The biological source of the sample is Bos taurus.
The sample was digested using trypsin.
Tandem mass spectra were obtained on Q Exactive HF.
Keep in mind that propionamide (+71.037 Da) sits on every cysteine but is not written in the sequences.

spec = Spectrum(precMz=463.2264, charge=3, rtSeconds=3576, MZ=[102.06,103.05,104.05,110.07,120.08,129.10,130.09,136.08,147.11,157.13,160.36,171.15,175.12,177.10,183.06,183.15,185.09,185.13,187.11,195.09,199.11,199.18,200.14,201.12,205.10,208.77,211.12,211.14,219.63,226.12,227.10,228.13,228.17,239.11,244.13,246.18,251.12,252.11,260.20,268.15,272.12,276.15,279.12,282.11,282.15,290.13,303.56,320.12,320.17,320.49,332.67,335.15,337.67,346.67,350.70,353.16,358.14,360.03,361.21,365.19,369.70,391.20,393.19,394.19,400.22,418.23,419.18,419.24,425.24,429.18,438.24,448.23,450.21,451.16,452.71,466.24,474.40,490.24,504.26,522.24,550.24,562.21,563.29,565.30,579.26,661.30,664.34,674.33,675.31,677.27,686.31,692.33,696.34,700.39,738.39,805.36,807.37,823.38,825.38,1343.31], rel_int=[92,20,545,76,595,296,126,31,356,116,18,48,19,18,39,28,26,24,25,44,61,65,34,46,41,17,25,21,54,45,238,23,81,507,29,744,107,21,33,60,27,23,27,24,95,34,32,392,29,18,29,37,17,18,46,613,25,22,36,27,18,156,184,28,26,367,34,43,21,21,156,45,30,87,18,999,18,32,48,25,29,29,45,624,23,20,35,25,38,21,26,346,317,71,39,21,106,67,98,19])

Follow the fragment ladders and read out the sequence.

The 3+ precursor ion, m/z 463.2264, has neutral mass 1386.657 Da.

y ladder as read from the C-terminus, with water plus a proton (19.018) as the base:
y1 147.11: +128.09 = K
y2 246.18: +99.07 = V
y3 361.21: +115.03 = D
y4 418.23: +57.02 = G
y5 565.30: +147.07 = F
y6 696.34: +131.04 = M
y7 825.38: +129.04 = E
Last y ion to whole peptide (MH+): 562.28 = a gap of unknown composition

Start at 1.007 (a proton) and follow the b series from the N-terminus:
b2 239.11: +238.10 = a gap (could be H + T, in either order)
b3 353.16: +114.05 = N
b4 466.24: +113.08 = L/I
b5 563.29: +97.05 = P
b6 692.33: +129.04 = E
b7 823.38: +131.05 = M

Putting the steps together: <gap 238.10>NLPEMFGDVK. This is not a full sequence. L is written for L/I.

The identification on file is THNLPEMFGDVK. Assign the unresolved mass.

Gap 238.10 -> TH (238.107)
Whole peptide: calculated 1386.660 Da, measured 1386.657.

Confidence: very high
Annotation: 147.11 (y1+), 246.18 (y2+), 361.21 (y3+), 418.23 (y4+), 565.30 (y5+), 696.34 (y6+), 825.38 (y7+), 239.11 (b2+), 353.16 (b3+), 466.24 (b4+), 563.29 (b5+), 282.15 (b5++), 692.33 (b6+), 346.67 (b6++), 823.38 (b7+), 129.10 (y1-H2O+), 130.09 (y1-NH3+), 228.17 (y2-H2O+), 400.22 (y4-H2O+), 807.37 (y7-H2O+), 452.71 (y8-H2O++), 335.15 (b3-H2O+), 448.23 (b4-H2O+), 674.33 (b6-H2O+), 675.31 (b6-NH3+), 337.67 (b6-H2O++), 805.36 (b7-H2O+), 211.12 (a2+), 438.24 (a4+), 664.34 (a6+), 177.10 (internal FG-CO), 183.15 (internal LP-CO), 199.11 (internal PE-CO), 200.14 (internal NL-CO), 205.10 (internal FG), 211.14 (internal LP), 227.10 (internal PE), 228.13 (internal NL), 251.12 (internal MF-CO), 252.11 (internal HN), 272.12 (internal GDV), 279.12 (internal MF), 320.12 (internal FGD), 358.14 (internal PEM), 365.19 (internal HNL), 451.16 (internal MFGD), 102.06 (immonium E), 104.05 (immonium M), 110.07 (immonium H), 120.08 (immonium F)